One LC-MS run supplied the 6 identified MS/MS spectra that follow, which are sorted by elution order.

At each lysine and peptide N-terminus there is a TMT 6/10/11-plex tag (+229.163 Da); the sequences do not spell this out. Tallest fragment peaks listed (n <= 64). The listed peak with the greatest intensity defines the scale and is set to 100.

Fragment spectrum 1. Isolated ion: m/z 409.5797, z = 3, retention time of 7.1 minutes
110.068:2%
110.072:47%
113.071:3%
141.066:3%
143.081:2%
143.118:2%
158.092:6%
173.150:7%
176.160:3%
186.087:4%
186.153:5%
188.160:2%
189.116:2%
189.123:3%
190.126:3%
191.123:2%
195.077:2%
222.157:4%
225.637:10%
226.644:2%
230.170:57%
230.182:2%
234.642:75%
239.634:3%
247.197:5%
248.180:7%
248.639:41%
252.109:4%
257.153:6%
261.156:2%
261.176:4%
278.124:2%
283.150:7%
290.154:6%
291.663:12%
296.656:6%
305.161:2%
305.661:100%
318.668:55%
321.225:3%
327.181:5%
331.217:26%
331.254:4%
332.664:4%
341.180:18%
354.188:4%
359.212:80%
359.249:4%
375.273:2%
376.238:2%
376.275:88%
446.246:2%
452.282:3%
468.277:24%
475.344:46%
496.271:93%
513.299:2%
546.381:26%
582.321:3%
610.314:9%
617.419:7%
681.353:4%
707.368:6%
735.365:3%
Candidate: EHNAAVK (99%)
Modified residues: only the fixed ones; Share of listed intensity explained: 72%; Order taken from the database: none
Annotation:
110.068:2% [n/a]
110.072:47% [imm(H)]
113.071:3% [n/a]
141.066:3% [n/a]
143.081:2% [int AA]
143.118:2% [n/a]
158.092:6% [int NA-CO]
173.150:7% [n/a]
176.160:3% [n/a]
186.087:4% [int NA]
186.153:5% [n/a]
188.160:2% [n/a]
189.116:2% [n/a]
189.123:3% [n/a]
190.126:3% [n/a]
191.123:2% [n/a]
195.077:2% [n/a]
222.157:4% [n/a]
225.637:10% [n/a]
226.644:2% [n/a]
230.170:57% [cleaved tag]
230.182:2% [n/a]
234.642:75% [n/a]
239.634:3% [b2-H2O++]
247.197:5% [n/a]
248.180:7% [n/a]
248.639:41% [b2++]
252.109:4% [int HN]
257.153:6% [n/a]
261.156:2% [n/a]
261.176:4% [n/a]
278.124:2% [n/a]
283.150:7% [n/a]
290.154:6% [n/a]
291.663:12% [n/a]
296.656:6% [b3-H2O++]
305.161:2% [n/a]
305.661:100% [b3++]
318.668:55% [n/a]
321.225:3% [n/a]
327.181:5% [n/a]
331.217:26% [a1+]
331.254:4% [n/a]
332.664:4% [b4-NH3++]
341.180:18% [b4++]
354.188:4% [n/a]
359.212:80% [b1+]
359.249:4% [y1-NH3+]
375.273:2% [n/a]
376.238:2% [n/a]
376.275:88% [y1+]
446.246:2% [n/a]
452.282:3% [n/a]
468.277:24% [a2+]
475.344:46% [y2+]
496.271:93% [b2+]
513.299:2% [n/a]
546.381:26% [y3+]
582.321:3% [a3+]
610.314:9% [b3+]
617.419:7% [y4+]
681.353:4% [b4+]
707.368:6% [n/a]
735.365:3% [b5-NH3+]

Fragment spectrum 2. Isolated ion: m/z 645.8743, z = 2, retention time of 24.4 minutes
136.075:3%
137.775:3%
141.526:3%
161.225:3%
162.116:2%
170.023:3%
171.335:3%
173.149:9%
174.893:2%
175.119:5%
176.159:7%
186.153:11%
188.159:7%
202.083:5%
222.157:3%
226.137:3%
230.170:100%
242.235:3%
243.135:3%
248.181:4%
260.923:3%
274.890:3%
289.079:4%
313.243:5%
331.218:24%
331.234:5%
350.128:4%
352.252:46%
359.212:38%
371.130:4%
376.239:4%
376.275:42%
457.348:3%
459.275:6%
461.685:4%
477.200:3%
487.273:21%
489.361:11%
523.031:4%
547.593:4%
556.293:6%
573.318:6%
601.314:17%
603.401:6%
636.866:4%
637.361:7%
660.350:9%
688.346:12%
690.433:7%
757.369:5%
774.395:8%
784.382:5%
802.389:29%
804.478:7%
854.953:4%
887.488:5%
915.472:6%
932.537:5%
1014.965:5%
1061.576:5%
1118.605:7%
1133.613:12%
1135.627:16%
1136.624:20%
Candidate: EQNSNIK (99%)
Modified residues: only the fixed ones; Share of listed intensity explained: 60%; Order taken from the database: none
Annotation:
136.075:3% [n/a]
137.775:3% [n/a]
141.526:3% [n/a]
161.225:3% [n/a]
162.116:2% [n/a]
170.023:3% [n/a]
171.335:3% [n/a]
173.149:9% [n/a]
174.893:2% [n/a]
175.119:5% [n/a]
176.159:7% [n/a]
186.153:11% [n/a]
188.159:7% [n/a]
202.083:5% [int NS]
222.157:3% [n/a]
226.137:3% [n/a]
230.170:100% [cleaved tag]
242.235:3% [n/a]
243.135:3% [n/a]
248.181:4% [n/a]
260.923:3% [n/a]
274.890:3% [n/a]
289.079:4% [n/a]
313.243:5% [n/a]
331.218:24% [a1+]
331.234:5% [n/a]
350.128:4% [n/a]
352.252:46% [n/a]
359.212:38% [b1+]
371.130:4% [n/a]
376.239:4% [n/a]
376.275:42% [y1+]
457.348:3% [n/a]
459.275:6% [a2+]
461.685:4% [n/a]
477.200:3% [n/a]
487.273:21% [b2+]
489.361:11% [y2+]
523.031:4% [n/a]
547.593:4% [n/a]
556.293:6% [n/a]
573.318:6% [a3+]
601.314:17% [b3+]
603.401:6% [y3+]
636.866:4% [parent-H2O++]
637.361:7% [parent-NH3++]
660.350:9% [a4+]
688.346:12% [b4+]
690.433:7% [y4+]
757.369:5% [n/a]
774.395:8% [a5+]
784.382:5% [b5-H2O+]
802.389:29% [b5+]
804.478:7% [y5+]
854.953:4% [n/a]
887.488:5% [n/a]
915.472:6% [b6+]
932.537:5% [y6+]
1014.965:5% [n/a]
1061.576:5% [n/a]
1118.605:7% [n/a]
1133.613:12% [n/a]
1135.627:16% [n/a]
1136.624:20% [n/a]

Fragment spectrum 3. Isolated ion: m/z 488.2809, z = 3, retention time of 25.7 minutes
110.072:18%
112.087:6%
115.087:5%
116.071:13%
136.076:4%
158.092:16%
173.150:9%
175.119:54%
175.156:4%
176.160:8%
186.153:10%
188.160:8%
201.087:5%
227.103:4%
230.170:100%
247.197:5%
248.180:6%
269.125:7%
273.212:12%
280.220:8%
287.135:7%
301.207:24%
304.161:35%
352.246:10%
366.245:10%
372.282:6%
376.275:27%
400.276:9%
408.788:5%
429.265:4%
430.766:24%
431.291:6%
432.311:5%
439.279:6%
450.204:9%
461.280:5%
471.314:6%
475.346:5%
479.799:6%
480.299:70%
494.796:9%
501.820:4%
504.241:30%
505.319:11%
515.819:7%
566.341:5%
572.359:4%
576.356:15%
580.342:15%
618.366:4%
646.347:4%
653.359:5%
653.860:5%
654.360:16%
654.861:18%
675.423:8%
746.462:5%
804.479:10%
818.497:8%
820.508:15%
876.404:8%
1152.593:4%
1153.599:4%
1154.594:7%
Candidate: KGSLDAEER (99%)
Modified residues: only the fixed ones; Share of listed intensity explained: 45%; Order taken from the database: G2-S3, L4-D5
Annotation:
110.072:18% [n/a]
112.087:6% [imm(R-NH3)]
115.087:5% [n/a]
116.071:13% [n/a]
136.076:4% [n/a]
158.092:16% [y1-NH3+]
173.150:9% [n/a]
175.119:54% [y1+]
175.156:4% [n/a]
176.160:8% [n/a]
186.153:10% [n/a]
188.160:8% [n/a]
201.087:5% [n/a]
227.103:4% [n/a]
230.170:100% [cleaved tag]
247.197:5% [n/a]
248.180:6% [n/a]
269.125:7% [n/a]
273.212:12% [n/a]
280.220:8% [n/a]
287.135:7% [y2-NH3+]
301.207:24% [n/a]
304.161:35% [y2+]
352.246:10% [n/a]
366.245:10% [b3++]
372.282:6% [n/a]
376.275:27% [n/a]
400.276:9% [n/a]
408.788:5% [n/a]
429.265:4% [n/a]
430.766:24% [n/a]
431.291:6% [n/a]
432.311:5% [n/a]
439.279:6% [n/a]
450.204:9% [n/a]
461.280:5% [n/a]
471.314:6% [n/a]
475.346:5% [n/a]
479.799:6% [n/a]
480.299:70% [b5++]
494.796:9% [n/a]
501.820:4% [n/a]
504.241:30% [y4+]
505.319:11% [n/a]
515.819:7% [b6++]
566.341:5% [n/a]
572.359:4% [n/a]
576.356:15% [n/a]
580.342:15% [b7++]
618.366:4% [n/a]
646.347:4% [n/a]
653.359:5% [n/a]
653.860:5% [n/a]
654.360:16% [n/a]
654.861:18% [n/a]
675.423:8% [n/a]
746.462:5% [n/a]
804.479:10% [n/a]
818.497:8% [n/a]
820.508:15% [n/a]
876.404:8% [y8+]
1152.593:4% [n/a]
1153.599:4% [n/a]
1154.594:7% [n/a]

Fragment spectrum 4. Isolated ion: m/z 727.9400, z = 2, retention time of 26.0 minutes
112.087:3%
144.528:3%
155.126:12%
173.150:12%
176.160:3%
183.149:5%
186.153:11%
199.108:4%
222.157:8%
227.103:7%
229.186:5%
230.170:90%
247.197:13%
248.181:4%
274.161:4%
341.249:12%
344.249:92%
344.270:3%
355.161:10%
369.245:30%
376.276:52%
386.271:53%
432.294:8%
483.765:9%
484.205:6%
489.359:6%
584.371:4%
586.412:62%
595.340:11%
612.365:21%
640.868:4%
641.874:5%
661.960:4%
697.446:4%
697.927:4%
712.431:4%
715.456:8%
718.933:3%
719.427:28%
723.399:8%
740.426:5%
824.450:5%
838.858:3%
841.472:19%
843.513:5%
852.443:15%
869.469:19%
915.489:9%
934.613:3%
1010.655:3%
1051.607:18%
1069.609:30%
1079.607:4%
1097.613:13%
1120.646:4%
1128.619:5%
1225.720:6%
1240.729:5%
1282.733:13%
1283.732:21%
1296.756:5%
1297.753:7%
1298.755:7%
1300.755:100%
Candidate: RPEQEPIK (99%)
Modified residues: only the fixed ones; Share of listed intensity explained: 52%; Order taken from the database: P2-E3
Annotation:
112.087:3% [imm(R-NH3)]
144.528:3% [n/a]
155.126:12% [n/a]
173.150:12% [n/a]
176.160:3% [n/a]
183.149:5% [n/a]
186.153:11% [n/a]
199.108:4% [n/a]
222.157:8% [n/a]
227.103:7% [n/a]
229.186:5% [n/a]
230.170:90% [cleaved tag]
247.197:13% [n/a]
248.181:4% [n/a]
274.161:4% [n/a]
341.249:12% [n/a]
344.249:92% [n/a]
344.270:3% [n/a]
355.161:10% [int PEQ]
369.245:30% [n/a]
376.276:52% [y1+]
386.271:53% [b1+]
432.294:8% [n/a]
483.765:9% [b6++]
484.205:6% [int PEQE]
489.359:6% [y2+]
584.371:4% [a3+]
586.412:62% [y3+]
595.340:11% [b3-NH3+]
612.365:21% [b3+]
640.868:4% [n/a]
641.874:5% [n/a]
661.960:4% [n/a]
697.446:4% [y4-H2O+]
697.927:4% [n/a]
712.431:4% [a4+]
715.456:8% [y4+]
718.933:3% [parent-H2O++]
719.427:28% [parent-NH3++]
723.399:8% [b4-NH3+]
740.426:5% [b4+]
824.450:5% [n/a]
838.858:3% [n/a]
841.472:19% [a5+]
843.513:5% [y5+]
852.443:15% [b5-NH3+]
869.469:19% [b5+]
915.489:9% [n/a]
934.613:3% [n/a]
1010.655:3% [n/a]
1051.607:18% [y7-H2O+]
1069.609:30% [y7+]
1079.607:4% [b7+]
1097.613:13% [n/a]
1120.646:4% [n/a]
1128.619:5% [n/a]
1225.720:6% [n/a]
1240.729:5% [n/a]
1282.733:13% [n/a]
1283.732:21% [n/a]
1296.756:5% [n/a]
1297.753:7% [n/a]
1298.755:7% [n/a]
1300.755:100% [n/a]

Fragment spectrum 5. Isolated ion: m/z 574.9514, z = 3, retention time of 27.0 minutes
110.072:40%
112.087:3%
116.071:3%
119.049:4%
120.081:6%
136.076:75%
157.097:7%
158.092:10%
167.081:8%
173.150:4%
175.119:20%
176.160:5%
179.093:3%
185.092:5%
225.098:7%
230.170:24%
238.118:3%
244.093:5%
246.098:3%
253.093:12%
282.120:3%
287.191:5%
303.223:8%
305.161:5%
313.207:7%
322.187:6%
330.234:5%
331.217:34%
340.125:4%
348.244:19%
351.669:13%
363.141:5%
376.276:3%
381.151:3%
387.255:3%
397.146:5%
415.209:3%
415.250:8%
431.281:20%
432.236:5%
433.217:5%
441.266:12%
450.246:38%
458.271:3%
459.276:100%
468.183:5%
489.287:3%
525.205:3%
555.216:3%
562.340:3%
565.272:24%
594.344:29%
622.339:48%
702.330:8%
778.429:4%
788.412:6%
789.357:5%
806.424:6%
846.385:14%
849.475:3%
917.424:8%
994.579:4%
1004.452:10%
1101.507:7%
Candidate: TQYPSAGSHDQFR (99%)
Modified residues: only the fixed ones; Share of listed intensity explained: 86%; Order taken from the database: none
Annotation:
110.072:40% [imm(H)]
112.087:3% [imm(R-NH3)]
116.071:3% [n/a]
119.049:4% [n/a]
120.081:6% [imm(F)]
136.076:75% [imm(Y)]
157.097:7% [int PS-CO]
158.092:10% [y1-NH3+]
167.081:8% [int PS-H2O]
173.150:4% [n/a]
175.119:20% [y1+]
176.160:5% [n/a]
179.093:3% [n/a]
185.092:5% [int PS]
225.098:7% [int SH]
230.170:24% [cleaved tag]
238.118:3% [n/a]
244.093:5% [int DQ]
246.098:3% [n/a]
253.093:12% [int HD]
282.120:3% [int GSH]
287.191:5% [n/a]
303.223:8% [a1+]
305.161:5% [y2-NH3+]
313.207:7% [n/a]
322.187:6% [y2+]
330.234:5% [n/a]
331.217:34% [b1+]
340.125:4% [int SHD]
348.244:19% [n/a]
351.669:13% [y5++]
363.141:5% [n/a]
376.276:3% [n/a]
381.151:3% [int HDQ]
387.255:3% [n/a]
397.146:5% [int GSHD]
415.209:3% [n/a]
415.250:8% [n/a]
431.281:20% [a2+]
432.236:5% [y3-H2O+]
433.217:5% [y3-NH3+]
441.266:12% [b2-H2O+]
450.246:38% [y3+]
458.271:3% [n/a]
459.276:100% [b2+]
468.183:5% [int SHDQ]
489.287:3% [n/a]
525.205:3% [n/a]
555.216:3% [n/a]
562.340:3% [n/a]
565.272:24% [y4+]
594.344:29% [a3+]
622.339:48% [b3+]
702.330:8% [y5+]
778.429:4% [a5+]
788.412:6% [b5-H2O+]
789.357:5% [y6+]
806.424:6% [b5+]
846.385:14% [y7+]
849.475:3% [n/a]
917.424:8% [y8+]
994.579:4% [n/a]
1004.452:10% [y9+]
1101.507:7% [y10+]

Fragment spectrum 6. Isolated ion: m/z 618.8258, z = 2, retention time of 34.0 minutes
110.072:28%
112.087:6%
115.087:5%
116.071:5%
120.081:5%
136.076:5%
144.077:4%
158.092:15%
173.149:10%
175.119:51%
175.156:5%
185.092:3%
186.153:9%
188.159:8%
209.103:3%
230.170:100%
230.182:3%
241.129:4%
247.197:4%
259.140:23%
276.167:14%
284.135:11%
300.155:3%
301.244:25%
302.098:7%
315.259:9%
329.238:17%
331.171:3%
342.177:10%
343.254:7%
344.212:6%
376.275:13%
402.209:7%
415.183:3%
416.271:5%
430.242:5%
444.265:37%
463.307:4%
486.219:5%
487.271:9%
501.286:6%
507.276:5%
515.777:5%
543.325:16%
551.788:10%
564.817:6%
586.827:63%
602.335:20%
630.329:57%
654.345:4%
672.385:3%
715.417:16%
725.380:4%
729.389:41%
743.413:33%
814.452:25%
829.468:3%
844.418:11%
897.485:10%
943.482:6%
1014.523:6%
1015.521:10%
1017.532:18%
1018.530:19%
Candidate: VDGELAM[Oxidation]TR (99%)
Modified residues: oxidation on M7; Share of listed intensity explained: 69%; Order taken from the database: none
Annotation:
110.072:28% [n/a]
112.087:6% [imm(R-NH3)]
115.087:5% [n/a]
116.071:5% [n/a]
120.081:5% [n/a]
136.076:5% [n/a]
144.077:4% [n/a]
158.092:15% [y1-NH3+]
173.149:10% [n/a]
175.119:51% [y1+]
175.156:5% [n/a]
185.092:3% [n/a]
186.153:9% [n/a]
188.159:8% [n/a]
209.103:3% [n/a]
230.170:100% [cleaved tag]
230.182:3% [n/a]
241.129:4% [n/a]
247.197:4% [n/a]
259.140:23% [y2-NH3+]
276.167:14% [y2+]
284.135:11% [n/a]
300.155:3% [int GEL]
301.244:25% [a1+]
302.098:7% [int DGE]
315.259:9% [n/a]
329.238:17% [b1+]
331.171:3% [n/a]
342.177:10% [n/a]
343.254:7% [n/a]
344.212:6% [n/a]
376.275:13% [n/a]
402.209:7% [n/a]
415.183:3% [int DGEL]
416.271:5% [a2+]
430.242:5% [y4-CH4SO+]
444.265:37% [b2+]
463.307:4% [n/a]
486.219:5% [n/a]
487.271:9% [n/a]
501.286:6% [b3+]
507.276:5% [n/a]
515.777:5% [n/a]
543.325:16% [y5-CH4SO+]
551.788:10% [n/a]
564.817:6% [n/a]
586.827:63% [parent-CH4SO++]
602.335:20% [a4+]
630.329:57% [b4+]
654.345:4% [n/a]
672.385:3% [n/a]
715.417:16% [a5+]
725.380:4% [n/a]
729.389:41% [y7-CH4SO+]
743.413:33% [b5+]
814.452:25% [b6+]
829.468:3% [n/a]
844.418:11% [y8-CH4SO+]
897.485:10% [b7-CH4SO+]
943.482:6% [b7-H2O+]
1014.523:6% [n/a]
1015.521:10% [n/a]
1017.532:18% [n/a]
1018.530:19% [n/a]

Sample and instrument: This sample is of Lathyrus oleraceus subsp. oleraceus origin. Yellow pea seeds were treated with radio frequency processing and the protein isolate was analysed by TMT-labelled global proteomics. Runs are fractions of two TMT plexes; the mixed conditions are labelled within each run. Experimental condition: material: seed protein isolate. The proteins were cleaved with trypsin. The instrument in this experiment was Q Exactive; ions were fragmented by HCD.